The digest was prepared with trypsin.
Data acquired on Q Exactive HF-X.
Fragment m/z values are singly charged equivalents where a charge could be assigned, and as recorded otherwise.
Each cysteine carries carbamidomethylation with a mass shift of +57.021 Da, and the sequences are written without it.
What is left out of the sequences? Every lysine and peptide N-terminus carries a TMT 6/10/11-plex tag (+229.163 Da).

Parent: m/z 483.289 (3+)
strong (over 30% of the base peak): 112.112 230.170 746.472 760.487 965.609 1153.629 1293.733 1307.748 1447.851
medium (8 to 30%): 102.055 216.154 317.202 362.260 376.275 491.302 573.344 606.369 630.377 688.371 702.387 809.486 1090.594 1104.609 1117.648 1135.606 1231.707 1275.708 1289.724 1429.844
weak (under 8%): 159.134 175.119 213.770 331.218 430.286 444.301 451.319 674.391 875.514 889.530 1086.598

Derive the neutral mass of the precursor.
It comes to 1446.845 Da, via (m/z − 1.00728) × 3.

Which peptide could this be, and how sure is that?
TLEELAWK (0.99)

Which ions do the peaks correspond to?
Imm-E 102.055, whole tag 230.170, y3++ 317.202, b1 331.218, y1 376.275, b2 444.301, b3 573.344, a4 674.391, b4 702.387, y4 746.472, y5 875.514, y7 1117.648, p 1447.851

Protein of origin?
Protein FAM184A (FAM184A, Q8NB25), residues 482 to 489.

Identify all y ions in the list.
y1, y3, y4, y5 and y7.

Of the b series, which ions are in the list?
b1, b2, b3 and b4.

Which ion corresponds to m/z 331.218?
The ion b1 gives the peak at m/z 331.218; it corresponds to the first residue (T), charge 1+.